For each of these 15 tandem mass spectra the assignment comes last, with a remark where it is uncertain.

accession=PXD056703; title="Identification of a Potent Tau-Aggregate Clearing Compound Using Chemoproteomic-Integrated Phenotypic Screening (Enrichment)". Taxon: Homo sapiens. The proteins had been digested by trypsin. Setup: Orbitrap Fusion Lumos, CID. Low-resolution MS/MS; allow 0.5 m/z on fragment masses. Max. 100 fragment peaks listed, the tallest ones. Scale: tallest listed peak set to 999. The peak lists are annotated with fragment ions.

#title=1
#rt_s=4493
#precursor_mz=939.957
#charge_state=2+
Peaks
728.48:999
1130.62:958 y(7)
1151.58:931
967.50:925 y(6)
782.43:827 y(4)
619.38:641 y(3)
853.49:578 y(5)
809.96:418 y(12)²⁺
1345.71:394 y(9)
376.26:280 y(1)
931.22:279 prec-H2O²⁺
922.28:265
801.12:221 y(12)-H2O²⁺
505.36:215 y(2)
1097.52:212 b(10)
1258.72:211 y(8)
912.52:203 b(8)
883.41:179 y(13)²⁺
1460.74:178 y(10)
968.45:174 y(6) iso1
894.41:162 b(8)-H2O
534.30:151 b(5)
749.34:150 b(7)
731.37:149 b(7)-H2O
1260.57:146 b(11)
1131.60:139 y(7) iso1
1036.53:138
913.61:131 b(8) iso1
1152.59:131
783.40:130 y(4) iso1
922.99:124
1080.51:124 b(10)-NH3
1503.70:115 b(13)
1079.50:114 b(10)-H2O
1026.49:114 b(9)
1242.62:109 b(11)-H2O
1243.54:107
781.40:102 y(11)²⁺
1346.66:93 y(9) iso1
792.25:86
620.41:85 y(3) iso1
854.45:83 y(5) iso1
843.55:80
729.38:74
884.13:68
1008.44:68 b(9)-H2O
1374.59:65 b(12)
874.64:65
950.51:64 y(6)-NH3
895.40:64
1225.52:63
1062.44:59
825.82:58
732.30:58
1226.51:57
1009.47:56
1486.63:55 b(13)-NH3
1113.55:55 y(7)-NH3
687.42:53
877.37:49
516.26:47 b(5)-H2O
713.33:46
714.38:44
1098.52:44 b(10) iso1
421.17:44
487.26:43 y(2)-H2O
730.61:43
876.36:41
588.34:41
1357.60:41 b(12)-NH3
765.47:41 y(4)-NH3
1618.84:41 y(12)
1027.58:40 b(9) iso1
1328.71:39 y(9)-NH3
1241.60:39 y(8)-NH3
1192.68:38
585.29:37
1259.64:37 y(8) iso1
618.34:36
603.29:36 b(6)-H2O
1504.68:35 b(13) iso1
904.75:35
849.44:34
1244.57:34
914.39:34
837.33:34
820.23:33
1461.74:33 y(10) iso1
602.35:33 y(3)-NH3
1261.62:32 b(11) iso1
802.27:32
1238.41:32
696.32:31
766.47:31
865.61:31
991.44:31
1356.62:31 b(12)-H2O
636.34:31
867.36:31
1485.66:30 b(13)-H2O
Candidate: IFGTDSQYNAYNEK(tmt), probability 0.99

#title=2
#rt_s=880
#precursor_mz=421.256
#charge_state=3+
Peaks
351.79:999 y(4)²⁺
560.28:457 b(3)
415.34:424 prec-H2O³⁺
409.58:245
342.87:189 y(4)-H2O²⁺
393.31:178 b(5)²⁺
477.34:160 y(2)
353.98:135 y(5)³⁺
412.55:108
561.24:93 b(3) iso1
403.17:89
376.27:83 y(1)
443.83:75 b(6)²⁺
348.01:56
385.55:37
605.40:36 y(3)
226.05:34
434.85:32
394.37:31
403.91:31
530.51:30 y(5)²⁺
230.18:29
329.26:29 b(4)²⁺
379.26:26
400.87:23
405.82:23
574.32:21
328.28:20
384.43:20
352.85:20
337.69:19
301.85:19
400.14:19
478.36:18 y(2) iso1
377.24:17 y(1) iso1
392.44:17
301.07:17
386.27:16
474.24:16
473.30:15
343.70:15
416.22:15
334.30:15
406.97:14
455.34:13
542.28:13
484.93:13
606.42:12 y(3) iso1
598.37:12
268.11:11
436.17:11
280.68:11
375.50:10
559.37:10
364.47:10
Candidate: SDK(tmt)PQTK(tmt), probability 0.95

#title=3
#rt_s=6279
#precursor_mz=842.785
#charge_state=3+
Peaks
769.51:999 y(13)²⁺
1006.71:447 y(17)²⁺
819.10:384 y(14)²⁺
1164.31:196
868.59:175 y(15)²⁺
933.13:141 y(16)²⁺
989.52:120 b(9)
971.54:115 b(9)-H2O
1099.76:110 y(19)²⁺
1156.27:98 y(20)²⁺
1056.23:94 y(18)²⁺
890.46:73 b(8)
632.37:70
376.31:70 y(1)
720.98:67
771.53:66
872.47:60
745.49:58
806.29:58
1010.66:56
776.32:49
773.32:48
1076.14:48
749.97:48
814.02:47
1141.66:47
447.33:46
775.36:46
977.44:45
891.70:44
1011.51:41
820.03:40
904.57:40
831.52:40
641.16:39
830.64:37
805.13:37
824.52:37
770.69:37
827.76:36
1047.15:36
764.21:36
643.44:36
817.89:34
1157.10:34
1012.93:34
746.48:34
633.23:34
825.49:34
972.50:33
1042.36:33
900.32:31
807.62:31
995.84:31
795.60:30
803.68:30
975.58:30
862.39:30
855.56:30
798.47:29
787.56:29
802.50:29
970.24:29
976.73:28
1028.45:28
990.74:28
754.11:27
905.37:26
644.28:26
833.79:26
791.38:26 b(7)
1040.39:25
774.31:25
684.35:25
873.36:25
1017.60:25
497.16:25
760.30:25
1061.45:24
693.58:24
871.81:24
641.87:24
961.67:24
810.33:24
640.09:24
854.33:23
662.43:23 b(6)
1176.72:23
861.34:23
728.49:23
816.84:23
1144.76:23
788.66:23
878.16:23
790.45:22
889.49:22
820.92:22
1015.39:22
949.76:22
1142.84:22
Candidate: SQLSVFEVVPGTDQVDHAAAVK(tmt), probability 0.98

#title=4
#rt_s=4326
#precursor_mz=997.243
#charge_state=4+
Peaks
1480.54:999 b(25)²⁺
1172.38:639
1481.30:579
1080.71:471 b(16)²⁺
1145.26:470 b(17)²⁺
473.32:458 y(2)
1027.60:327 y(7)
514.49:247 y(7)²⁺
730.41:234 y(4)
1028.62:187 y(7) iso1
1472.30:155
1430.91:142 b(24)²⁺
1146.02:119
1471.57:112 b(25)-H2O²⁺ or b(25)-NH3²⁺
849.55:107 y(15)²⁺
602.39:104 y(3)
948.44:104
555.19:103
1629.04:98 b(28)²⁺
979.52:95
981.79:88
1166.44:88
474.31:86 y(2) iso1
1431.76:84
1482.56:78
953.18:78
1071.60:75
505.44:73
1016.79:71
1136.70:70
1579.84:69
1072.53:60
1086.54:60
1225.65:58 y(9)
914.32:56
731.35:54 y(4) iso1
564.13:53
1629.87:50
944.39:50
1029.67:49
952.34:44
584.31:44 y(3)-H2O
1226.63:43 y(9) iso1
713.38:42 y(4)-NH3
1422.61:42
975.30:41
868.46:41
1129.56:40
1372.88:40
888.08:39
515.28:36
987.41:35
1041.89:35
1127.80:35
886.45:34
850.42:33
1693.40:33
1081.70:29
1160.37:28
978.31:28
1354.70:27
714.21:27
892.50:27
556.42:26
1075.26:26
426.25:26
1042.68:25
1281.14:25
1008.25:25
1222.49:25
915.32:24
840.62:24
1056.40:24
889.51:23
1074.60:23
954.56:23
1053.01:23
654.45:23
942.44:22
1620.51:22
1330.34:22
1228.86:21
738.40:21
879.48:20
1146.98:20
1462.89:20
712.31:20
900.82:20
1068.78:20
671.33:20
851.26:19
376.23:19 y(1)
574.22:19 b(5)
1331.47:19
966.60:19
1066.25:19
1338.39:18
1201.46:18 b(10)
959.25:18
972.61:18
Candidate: SENENQEQIEESK(tmt)EQQEPSSGGSVVPTVQEPK(tmt), probability 0.99

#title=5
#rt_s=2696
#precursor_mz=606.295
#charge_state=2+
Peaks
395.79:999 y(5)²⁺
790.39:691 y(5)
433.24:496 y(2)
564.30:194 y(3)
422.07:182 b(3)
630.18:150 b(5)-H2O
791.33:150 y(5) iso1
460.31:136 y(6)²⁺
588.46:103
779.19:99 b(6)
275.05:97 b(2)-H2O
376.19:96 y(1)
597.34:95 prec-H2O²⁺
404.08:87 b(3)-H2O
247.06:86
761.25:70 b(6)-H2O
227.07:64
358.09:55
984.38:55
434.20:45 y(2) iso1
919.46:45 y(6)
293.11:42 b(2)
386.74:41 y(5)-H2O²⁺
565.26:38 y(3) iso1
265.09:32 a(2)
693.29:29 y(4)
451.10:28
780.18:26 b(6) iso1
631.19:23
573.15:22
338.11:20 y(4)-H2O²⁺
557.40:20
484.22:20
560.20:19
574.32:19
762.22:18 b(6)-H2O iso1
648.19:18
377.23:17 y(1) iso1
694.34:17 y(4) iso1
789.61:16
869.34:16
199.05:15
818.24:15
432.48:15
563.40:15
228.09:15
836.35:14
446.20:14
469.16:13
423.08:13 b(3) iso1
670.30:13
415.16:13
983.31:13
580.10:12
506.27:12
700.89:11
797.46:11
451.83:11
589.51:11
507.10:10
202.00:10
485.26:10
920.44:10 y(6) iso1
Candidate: EYEPEMGK(tmt), probability 0.99

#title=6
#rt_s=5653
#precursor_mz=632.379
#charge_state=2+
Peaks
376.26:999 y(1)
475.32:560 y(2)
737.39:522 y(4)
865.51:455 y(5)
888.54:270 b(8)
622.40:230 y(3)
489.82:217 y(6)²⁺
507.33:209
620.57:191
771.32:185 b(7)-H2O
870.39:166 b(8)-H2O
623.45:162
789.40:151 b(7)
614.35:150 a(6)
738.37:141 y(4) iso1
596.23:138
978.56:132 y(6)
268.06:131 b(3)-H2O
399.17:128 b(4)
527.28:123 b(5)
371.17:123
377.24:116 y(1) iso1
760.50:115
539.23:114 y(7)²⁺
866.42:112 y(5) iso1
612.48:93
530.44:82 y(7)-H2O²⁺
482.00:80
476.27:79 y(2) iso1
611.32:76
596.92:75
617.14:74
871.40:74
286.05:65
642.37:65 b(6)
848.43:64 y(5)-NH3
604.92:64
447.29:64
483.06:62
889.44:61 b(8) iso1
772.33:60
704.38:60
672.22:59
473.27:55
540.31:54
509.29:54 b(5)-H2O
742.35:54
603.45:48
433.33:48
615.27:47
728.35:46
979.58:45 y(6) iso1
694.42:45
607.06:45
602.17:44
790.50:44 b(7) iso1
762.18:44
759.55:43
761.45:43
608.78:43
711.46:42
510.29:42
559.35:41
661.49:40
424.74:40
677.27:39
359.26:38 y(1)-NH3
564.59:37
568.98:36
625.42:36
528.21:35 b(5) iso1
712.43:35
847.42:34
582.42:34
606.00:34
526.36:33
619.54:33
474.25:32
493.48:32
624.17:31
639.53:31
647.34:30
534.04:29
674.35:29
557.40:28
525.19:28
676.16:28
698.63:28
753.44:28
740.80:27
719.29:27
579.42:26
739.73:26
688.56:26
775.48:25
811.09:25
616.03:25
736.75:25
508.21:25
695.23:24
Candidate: VSVIQDFVK(tmt), probability 0.99

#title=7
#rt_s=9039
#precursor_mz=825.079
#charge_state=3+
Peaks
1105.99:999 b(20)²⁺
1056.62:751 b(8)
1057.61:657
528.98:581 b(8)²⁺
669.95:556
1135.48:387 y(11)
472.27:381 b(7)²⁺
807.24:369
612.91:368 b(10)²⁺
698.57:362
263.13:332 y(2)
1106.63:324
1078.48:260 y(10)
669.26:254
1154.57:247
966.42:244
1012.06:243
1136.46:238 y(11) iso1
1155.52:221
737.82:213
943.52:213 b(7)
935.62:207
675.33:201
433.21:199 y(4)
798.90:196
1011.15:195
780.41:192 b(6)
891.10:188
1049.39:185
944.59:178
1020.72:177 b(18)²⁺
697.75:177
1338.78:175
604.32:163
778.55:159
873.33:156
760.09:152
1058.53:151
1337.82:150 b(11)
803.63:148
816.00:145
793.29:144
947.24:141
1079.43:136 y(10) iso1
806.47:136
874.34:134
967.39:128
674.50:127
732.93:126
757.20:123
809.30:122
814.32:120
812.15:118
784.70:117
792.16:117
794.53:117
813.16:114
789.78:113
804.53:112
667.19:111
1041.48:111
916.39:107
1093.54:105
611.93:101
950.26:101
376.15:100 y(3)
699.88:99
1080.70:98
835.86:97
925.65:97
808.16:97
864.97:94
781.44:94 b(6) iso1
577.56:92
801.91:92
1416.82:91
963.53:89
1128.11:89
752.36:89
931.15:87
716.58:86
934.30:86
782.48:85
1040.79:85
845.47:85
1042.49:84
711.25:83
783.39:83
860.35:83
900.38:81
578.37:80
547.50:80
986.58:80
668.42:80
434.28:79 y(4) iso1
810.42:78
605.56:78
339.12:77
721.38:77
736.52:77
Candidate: (tmt)-GPPADIYLPALGPDSC(cam)SVGIDE with an M+1 precursor, probability 0.90

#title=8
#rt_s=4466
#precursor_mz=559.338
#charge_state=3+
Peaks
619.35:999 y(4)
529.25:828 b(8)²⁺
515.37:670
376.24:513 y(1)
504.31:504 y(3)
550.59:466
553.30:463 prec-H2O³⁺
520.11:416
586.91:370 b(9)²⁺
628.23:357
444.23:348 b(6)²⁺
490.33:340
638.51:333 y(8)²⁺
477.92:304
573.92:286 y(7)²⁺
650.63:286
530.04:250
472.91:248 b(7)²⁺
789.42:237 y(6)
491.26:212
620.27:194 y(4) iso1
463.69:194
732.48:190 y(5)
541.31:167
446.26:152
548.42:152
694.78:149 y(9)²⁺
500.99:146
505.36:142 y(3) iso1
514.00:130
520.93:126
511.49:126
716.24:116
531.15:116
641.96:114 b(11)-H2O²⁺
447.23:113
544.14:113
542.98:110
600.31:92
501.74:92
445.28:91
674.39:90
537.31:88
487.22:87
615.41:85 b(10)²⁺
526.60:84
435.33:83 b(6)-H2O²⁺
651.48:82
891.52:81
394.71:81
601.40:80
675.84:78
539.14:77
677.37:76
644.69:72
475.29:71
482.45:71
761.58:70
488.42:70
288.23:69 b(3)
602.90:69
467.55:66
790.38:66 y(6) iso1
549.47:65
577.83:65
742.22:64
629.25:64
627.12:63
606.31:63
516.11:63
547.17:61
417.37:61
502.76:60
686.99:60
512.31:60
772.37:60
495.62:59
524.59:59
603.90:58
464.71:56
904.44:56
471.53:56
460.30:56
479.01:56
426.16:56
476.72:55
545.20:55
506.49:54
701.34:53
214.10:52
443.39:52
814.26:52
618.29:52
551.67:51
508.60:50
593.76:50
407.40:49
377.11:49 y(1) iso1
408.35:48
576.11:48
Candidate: SSLLEK(tmt)GLDGAK(tmt), probability 0.99

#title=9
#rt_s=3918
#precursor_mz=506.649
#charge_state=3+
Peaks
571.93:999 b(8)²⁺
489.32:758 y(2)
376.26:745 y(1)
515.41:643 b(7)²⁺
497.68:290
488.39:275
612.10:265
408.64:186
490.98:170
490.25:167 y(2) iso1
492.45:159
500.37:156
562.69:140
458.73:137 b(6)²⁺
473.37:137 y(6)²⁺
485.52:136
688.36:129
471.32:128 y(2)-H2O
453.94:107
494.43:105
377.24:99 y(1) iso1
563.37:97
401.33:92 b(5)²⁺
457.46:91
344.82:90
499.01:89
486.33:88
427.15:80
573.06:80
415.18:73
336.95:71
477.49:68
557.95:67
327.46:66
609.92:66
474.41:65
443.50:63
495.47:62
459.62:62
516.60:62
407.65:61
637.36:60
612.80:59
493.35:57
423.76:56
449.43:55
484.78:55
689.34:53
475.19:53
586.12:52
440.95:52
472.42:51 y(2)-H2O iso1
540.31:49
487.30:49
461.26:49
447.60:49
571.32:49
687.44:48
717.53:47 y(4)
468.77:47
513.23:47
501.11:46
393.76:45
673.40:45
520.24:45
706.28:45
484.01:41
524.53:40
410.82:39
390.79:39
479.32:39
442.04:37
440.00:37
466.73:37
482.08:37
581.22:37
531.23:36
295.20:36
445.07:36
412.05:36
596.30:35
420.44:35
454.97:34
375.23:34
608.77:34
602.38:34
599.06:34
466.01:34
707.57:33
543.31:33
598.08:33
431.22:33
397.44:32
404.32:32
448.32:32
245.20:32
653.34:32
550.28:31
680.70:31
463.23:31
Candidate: K(tmt)QSVEDILK(tmt), probability 0.90

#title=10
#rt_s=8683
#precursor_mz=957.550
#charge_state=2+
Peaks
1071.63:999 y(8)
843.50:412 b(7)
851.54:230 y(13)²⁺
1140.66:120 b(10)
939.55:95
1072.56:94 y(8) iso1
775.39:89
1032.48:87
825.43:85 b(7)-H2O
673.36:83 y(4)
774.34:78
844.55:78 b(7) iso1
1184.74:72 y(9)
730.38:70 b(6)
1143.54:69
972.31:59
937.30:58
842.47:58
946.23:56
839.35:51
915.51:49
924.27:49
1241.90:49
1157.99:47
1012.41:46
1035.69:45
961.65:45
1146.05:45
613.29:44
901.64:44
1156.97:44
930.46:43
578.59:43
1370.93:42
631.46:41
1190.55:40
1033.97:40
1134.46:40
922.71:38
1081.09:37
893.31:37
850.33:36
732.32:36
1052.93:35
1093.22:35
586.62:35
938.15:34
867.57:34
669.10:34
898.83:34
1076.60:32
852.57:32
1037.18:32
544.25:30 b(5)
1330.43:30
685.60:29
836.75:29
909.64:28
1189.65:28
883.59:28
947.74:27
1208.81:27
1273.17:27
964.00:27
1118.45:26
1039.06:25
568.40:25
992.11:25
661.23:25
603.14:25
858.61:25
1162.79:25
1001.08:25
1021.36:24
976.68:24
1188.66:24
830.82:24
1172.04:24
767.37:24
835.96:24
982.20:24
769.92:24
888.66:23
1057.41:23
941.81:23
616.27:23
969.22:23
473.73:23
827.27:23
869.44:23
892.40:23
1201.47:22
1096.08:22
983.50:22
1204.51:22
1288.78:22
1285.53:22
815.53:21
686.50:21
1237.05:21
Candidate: VLPSFWIPSLTPEAK(tmt), probability 0.50

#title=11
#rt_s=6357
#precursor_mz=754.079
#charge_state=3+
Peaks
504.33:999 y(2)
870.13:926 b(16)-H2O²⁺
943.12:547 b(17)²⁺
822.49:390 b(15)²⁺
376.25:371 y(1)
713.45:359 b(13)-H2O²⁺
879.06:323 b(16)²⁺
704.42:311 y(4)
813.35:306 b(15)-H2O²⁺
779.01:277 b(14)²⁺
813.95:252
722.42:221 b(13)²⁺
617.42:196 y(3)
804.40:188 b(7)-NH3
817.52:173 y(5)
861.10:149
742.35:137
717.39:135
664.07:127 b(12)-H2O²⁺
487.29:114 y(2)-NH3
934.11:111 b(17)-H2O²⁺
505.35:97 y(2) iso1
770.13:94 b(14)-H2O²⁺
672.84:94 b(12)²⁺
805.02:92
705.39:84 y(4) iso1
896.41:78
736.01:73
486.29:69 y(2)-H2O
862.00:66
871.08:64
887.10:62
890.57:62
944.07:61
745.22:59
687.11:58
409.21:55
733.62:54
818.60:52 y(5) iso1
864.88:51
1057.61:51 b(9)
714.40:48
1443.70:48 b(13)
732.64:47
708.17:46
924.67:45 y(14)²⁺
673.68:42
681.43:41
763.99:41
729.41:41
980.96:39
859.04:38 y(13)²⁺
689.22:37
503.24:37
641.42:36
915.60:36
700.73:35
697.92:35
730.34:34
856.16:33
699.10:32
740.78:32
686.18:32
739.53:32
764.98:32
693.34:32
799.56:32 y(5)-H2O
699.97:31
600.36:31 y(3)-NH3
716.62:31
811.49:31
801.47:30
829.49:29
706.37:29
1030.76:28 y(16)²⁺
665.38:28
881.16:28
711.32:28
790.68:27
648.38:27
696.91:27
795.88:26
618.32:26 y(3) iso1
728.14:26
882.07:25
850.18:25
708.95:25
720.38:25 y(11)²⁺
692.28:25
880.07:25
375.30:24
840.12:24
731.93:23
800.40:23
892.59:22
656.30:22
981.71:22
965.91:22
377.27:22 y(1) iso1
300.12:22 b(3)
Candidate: AEVIMNYHVGETVLSLQK(tmt), probability 0.99

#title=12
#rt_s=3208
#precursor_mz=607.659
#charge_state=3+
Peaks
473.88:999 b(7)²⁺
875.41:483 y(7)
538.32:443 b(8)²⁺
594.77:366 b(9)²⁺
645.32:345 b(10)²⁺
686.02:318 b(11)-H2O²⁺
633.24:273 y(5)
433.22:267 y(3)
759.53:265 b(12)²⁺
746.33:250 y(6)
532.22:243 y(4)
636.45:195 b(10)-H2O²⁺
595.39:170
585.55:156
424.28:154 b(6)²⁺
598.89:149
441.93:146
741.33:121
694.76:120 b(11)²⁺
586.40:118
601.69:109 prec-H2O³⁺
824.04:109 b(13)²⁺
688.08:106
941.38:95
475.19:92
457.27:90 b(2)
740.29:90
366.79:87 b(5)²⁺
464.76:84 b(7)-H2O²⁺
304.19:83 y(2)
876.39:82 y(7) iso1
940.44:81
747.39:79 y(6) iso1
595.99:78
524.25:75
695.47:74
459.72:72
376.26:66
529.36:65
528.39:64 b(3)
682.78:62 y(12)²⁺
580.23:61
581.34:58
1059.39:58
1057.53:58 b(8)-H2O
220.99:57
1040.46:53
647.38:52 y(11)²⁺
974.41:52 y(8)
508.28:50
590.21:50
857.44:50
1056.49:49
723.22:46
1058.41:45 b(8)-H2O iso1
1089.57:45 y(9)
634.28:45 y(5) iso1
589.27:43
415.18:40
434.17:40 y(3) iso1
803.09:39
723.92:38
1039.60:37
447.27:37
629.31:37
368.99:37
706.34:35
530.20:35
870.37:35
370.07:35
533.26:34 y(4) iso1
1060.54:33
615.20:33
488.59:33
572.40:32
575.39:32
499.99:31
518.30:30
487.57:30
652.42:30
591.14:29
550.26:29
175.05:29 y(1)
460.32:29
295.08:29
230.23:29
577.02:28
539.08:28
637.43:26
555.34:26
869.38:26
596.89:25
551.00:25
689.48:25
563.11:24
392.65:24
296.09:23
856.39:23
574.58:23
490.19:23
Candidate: K(tmt)VAGM(ox)DVELTVEER, probability 0.85; alternatively (tmt)-KVAGM(ox)DVELTVEER, probability 0.15

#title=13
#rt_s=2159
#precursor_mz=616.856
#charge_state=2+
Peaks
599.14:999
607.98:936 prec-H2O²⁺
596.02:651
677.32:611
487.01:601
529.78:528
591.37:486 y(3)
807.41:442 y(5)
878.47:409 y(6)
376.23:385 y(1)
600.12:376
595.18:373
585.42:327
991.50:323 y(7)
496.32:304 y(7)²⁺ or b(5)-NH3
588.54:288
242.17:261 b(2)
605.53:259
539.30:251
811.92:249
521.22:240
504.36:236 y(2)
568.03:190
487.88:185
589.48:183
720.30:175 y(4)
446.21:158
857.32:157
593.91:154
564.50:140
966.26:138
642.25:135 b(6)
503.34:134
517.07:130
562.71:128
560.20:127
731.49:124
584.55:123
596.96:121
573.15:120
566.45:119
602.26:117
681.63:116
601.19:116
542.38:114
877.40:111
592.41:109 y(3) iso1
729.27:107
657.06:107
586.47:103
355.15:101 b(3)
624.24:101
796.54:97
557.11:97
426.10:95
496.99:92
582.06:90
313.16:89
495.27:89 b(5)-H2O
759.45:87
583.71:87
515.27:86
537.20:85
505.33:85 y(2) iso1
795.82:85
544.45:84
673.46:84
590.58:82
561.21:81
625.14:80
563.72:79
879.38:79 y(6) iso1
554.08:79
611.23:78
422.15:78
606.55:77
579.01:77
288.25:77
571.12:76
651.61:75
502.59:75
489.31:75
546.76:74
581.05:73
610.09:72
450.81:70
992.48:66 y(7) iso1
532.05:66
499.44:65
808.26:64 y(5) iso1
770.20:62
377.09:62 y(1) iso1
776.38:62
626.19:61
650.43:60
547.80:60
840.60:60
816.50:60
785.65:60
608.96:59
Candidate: LQIASESQK(tmt), probability 0.99

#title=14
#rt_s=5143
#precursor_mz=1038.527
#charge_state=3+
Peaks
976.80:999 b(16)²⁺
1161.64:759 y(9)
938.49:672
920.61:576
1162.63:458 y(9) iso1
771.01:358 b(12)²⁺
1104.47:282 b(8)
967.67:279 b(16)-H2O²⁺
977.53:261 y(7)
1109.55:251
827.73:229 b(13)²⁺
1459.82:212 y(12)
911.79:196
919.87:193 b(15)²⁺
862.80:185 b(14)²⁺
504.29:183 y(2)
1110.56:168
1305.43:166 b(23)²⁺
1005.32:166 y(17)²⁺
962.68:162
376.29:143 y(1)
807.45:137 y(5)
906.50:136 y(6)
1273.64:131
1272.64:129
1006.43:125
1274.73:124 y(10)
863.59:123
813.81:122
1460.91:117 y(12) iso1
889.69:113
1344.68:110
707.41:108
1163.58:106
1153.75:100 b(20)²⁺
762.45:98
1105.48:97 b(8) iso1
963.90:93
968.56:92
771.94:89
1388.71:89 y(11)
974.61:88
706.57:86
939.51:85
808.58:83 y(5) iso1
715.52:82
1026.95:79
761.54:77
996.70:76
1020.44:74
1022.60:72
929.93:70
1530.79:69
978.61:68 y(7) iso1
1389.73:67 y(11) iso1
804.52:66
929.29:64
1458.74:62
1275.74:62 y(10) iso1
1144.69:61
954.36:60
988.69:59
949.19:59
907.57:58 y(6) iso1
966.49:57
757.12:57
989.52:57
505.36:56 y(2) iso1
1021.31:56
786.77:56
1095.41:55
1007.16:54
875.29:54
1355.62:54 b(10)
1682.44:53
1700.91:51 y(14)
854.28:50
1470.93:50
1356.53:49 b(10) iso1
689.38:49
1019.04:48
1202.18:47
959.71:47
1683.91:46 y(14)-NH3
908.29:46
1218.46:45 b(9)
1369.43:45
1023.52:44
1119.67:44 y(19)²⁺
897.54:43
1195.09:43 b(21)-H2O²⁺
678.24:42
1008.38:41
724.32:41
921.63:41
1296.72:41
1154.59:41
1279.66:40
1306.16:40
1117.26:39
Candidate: (tmt)-LVC(cam)SGENDNHGQIANLPSAVTSDQK(tmt) with an M+1 precursor, probability 0.55; alternatively (tmt)-LVC(cam)SGENDNHGQIAN(deam)LPSAVTSDQK(tmt), probability 0.10; alternatively (tmt)-LVC(cam)SGENDN(deam)HGQIANLPSAVTSDQK(tmt), probability 0.10; alternatively (tmt)-LVC(cam)SGEN(deam)DNHGQIANLPSAVTSDQK(tmt), probability 0.05

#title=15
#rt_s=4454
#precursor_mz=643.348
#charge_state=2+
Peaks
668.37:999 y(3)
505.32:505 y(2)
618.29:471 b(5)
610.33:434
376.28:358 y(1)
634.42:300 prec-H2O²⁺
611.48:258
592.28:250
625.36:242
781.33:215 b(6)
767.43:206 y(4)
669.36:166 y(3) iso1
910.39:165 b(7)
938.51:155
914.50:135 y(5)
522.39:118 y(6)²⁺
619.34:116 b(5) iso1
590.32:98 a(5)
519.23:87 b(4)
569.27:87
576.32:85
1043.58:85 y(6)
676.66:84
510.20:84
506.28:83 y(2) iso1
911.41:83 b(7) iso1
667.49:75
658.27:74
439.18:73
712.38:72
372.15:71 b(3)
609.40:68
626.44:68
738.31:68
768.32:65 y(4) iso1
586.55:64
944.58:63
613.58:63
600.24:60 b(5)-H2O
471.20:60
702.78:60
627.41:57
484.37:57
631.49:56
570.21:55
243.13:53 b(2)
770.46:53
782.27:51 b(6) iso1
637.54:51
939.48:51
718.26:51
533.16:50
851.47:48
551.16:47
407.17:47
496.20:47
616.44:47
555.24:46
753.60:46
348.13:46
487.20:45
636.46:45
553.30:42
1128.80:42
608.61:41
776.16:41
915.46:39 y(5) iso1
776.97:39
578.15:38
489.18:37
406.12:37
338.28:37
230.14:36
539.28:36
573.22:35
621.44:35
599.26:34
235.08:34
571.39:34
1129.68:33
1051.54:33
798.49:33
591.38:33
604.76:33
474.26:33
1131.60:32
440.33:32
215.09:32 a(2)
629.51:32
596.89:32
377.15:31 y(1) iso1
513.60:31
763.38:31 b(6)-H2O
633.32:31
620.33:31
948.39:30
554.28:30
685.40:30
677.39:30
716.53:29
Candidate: IEEFVYEK(tmt), probability 0.99